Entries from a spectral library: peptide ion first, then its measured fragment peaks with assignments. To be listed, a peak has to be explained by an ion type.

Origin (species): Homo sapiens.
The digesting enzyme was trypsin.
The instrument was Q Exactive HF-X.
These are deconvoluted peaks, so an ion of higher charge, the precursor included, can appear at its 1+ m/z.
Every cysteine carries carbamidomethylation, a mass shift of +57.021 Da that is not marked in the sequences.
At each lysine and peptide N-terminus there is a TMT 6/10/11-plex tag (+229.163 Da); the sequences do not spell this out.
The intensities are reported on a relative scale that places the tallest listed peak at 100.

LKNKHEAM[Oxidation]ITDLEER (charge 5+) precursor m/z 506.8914
102.055 6 Imm-E
110.071 11 Imm-H
112.087 1 Imm-R-NH3
158.093 4 y1-NH3
175.119 16 y1
197.129 1 int. IT-H2O
201.124 5 int. DL-CO
215.139 1 int. IT
217.082 2 int. TD
229.119 2 int. DL
230.171 12 cleaved tag
243.134 1 int. LE
286.152 1 y2-H2O
287.136 3 y2-NH3
304.162 20 y2
343.255 2 b1
415.195 2 y3-H2O
416.179 1 y3-NH3
433.205 12 y3
546.290 20 y4
644.291 1 y5-NH3
661.317 24 y5
700.514 2 b2
744.355 2 y6-H2O
762.365 15 y6
814.556 2 b3
875.450 4 y7
1143.820 11 a4
1171.816 35 b4
1280.880 37 a5
1308.875 70 b5
1409.923 26 a6
1419.901 1 b6-H2O
1437.918 100 b6
1480.960 15 a7
1490.943 3 b7-H2O
1508.955 96 b7
1591.992 45 b8-CH4SO
1655.990 39 b8
1705.077 1 b9-CH4SO
1921.154 9 b11-CH4SO
1985.145 2 b11
Confidence in the match: 99%

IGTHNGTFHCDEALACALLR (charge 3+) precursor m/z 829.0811
110.071 100 Imm-H
112.087 3 Imm-R-NH3
120.081 9 Imm-F
133.043 7 Imm-C(cam)
158.093 6 y1-NH3
175.119 42 y1
185.129 4 int. AL
230.171 53 cleaved tag
232.076 4 int. AC
257.140 10 int. FH-CO
271.177 6 y2-NH3
276.066 4 int. CD
285.135 9 int. FH
288.204 7 y2
298.097 9 int. HC
298.213 9 int. ALL
315.260 9 a1
343.255 9 b1
345.160 6 int. LAC
384.259 4 y3-NH3
400.280 10 b2
405.108 4 int. CDE
413.125 5 int. HCD
416.197 4 int. ALAC
472.326 10 y4
476.146 4 int. CDEA
501.324 16 b3
610.388 18 a4
620.373 3 b4-H2O
632.358 7 y5
638.384 25 b4
703.394 19 y6
724.434 4 a5
752.427 31 b5
809.449 34 b6
816.479 14 y7
882.501 14 a7
887.516 19 y8
892.486 52 b7-H2O
910.496 28 b7
998.546 6 y9-H2O
1016.559 25 y9
1029.571 18 a8
1039.555 13 b8-H2O
1057.564 20 b8
1131.585 29 y10
1166.630 16 a9
1194.625 11 b9
1274.593 3 y11-NH3
1291.615 46 y11
1428.676 23 y12
1469.683 18 b11
1570.732 5 a12
1575.742 4 y13
1598.727 18 b12
1651.746 3 b13-H2O
1669.764 21 b13
1782.847 5 b14
1853.885 4 b15
2485.219 4 parent
Confidence in the match: 99%

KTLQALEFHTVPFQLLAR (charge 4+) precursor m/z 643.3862
101.071 3 Imm-Q
102.055 2 Imm-E
110.071 60 Imm-H
120.081 52 Imm-F
158.093 3 y1-NH3
175.119 15 y1
197.129 2 int. VP
217.134 5 int. PF-CO
221.104 5 int. HT-H2O
229.130 2 y2-NH3
230.171 12 cleaved tag
239.114 2 int. HT
242.150 3 int. LQ
245.129 4 int. PF
246.157 2 y2
257.140 3 int. FH-CO
276.135 2 int. FQ
285.136 4 int. FH
313.187 2 int. LQA
359.241 2 y3
373.188 13 int. PFQ
472.326 4 y4
486.273 7 int. PFQL
583.358 2 y5-NH3
587.430 2 b1
600.385 5 y5
688.478 2 b2
747.453 7 y6
773.567 3 a3
801.562 5 b3
827.478 2 y7-NH3
844.506 55 y7
901.626 3 a4
929.621 21 b4
943.575 8 y8
972.663 5 a5
1000.658 41 b5
1044.623 8 y9
1085.747 6 a6
1113.742 34 b6
1214.790 11 a7
1242.786 100 b7
1361.860 7 a8
1389.854 36 b8
1498.915 5 a9
1526.914 6 b9
1599.967 3 a10
1609.951 25 b10-H2O
1627.962 9 b10
Confidence in the match: 99%

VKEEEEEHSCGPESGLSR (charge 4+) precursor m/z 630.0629
102.055 7 Imm-E
110.072 81 Imm-H
112.087 4 Imm-R-NH3
133.043 3 Imm-C(cam)
155.082 3 int. GP
158.093 5 y1-NH3
175.119 18 y1
199.108 3 int. PE-CO
225.099 4 int. HS
227.103 5 int. PE
230.171 38 cleaved tag
245.125 4 y2-NH3
249.099 3 int. EH-H2O
262.152 3 y2
267.111 5 int. EH
301.245 2 a1
329.239 3 b1
432.257 6 y4
519.292 20 y5
648.332 8 y6
686.497 3 b2
727.375 2 y7-H2O
745.386 26 y7
802.408 33 y8
815.541 6 b3
916.590 2 a4
944.583 10 b4
945.416 2 y9-NH3
962.439 19 y9
1031.458 3 y10-H2O
1045.631 6 a5
1049.472 22 y10
1073.627 21 b5
1168.518 2 y11-H2O
1174.676 20 a6
1186.528 4 y11
1202.670 59 b6
1303.718 42 a7
1313.704 2 b7-H2O
1331.713 100 b7
1440.777 18 a8
1450.763 4 b8-H2O
1468.771 30 b8
1527.809 6 a9
1537.794 13 b9-H2O
1555.810 3 b9
1687.842 6 a10
1715.836 3 b10
1754.846 3 b11-H2O
1772.858 6 b11
Confidence in the match: 99%